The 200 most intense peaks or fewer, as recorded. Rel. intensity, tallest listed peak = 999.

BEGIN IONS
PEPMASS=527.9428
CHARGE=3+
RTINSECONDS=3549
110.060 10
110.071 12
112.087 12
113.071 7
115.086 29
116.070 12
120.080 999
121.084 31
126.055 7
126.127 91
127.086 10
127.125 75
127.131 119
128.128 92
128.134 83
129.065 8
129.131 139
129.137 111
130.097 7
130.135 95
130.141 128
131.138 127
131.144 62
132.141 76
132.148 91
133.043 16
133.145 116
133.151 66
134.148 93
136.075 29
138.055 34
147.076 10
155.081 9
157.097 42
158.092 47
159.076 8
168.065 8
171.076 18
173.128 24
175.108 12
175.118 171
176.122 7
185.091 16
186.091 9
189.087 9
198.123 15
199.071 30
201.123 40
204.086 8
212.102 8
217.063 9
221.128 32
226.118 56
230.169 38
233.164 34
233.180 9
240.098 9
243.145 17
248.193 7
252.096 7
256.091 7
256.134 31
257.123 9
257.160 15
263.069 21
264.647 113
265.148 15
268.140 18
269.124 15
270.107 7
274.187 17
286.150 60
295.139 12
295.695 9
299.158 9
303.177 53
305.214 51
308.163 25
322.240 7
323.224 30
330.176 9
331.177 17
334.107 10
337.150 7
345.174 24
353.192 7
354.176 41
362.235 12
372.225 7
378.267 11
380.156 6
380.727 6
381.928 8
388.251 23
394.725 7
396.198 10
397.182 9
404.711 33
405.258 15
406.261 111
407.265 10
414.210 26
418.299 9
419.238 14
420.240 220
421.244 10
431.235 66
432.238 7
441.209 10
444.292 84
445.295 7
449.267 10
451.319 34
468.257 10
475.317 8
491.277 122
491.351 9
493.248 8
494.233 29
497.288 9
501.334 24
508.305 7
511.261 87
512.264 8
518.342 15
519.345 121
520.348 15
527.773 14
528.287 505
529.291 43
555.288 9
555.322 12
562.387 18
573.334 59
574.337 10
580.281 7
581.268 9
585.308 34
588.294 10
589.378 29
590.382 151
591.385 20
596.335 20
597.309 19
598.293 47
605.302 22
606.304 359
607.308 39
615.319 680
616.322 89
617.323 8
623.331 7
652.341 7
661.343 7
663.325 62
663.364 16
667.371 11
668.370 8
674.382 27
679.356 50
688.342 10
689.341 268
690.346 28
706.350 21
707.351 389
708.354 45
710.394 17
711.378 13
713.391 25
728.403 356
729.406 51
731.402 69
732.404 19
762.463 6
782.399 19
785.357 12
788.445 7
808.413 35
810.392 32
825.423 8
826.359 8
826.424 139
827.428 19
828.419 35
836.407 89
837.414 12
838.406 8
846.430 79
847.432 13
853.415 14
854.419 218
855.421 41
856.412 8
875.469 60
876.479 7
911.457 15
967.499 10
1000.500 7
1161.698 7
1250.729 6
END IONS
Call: [+304.2071]-N[+0.9840]AN[+0.9840]TFISPQQR
Confidence in the match: confident
Modifications: a TMTpro tag on the N-terminus, deamidation on N1 and deamidation on N3; Formula: C62[13C]7H109N17[15N]2O23; Precursor mass error: -3.4 ppm; Explained intensity: 70%; Bond coverage: 10 of 10; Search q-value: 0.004; Precursor neutral mass: 1580.807 Da; Residues the ladder does not order: none
Assignments:
Imm-R-17	112.087
Imm-F	120.080
Imm-F+i	121.084
reporter ion	126.127
reporter ion	127.125
reporter ion	127.131
reporter ion	128.128
reporter ion	128.134
reporter ion	129.131
reporter ion	129.137
reporter ion	130.135
reporter ion	130.141
reporter ion	131.138
reporter ion	131.144
reporter ion	132.141
reporter ion	132.148
reporter ion	133.145
reporter ion	133.151
reporter ion	134.148
internal-SP-28	157.097
y1-17	158.092
internal-IS-28	173.128
y1	175.118
y1+i	176.122
internal-SP	185.091
internal-PQ-28	198.123
internal-IS	201.123
internal-PQ	226.118
y4-17^2	256.134
internal-QQ	257.123
y4^2	264.647
y4^2+i	265.148
y2-17	286.150
y5-18^2	299.158
y2	303.177
whole tag	305.214
y5^2	308.163
internal-PQQ	354.176
y3-17	414.210
b1	420.240
b1+i	421.244
y3	431.235
y3+i	432.238
internal-SPQQ	441.209
b2	491.277
y4-17	511.261
y4-17+i	512.264
b3-18	588.294
y5-18	597.309
y5-17	598.293
b3	606.304
b3+i	607.308
y5	615.319
y5+i	616.322
y5+2i	617.323
a4	679.356
b4-18	689.341
b4-18+i	690.346
b4	707.351
b4+i	708.354
y6-18	710.394
y6-17	711.378
y6	728.403
y6+i	729.406
a5	826.424
a5+i	827.428
b5-18	836.407
b5-18+i	837.414
b5	854.419
b5+i	855.421
y7	875.469
y7+i	876.479
b6	967.499

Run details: Taxonomy: Homo sapiens. Peptides were generated by digestion with trypsin. MS/MS on Orbitrap Exploris 480, fragmentation by HCD.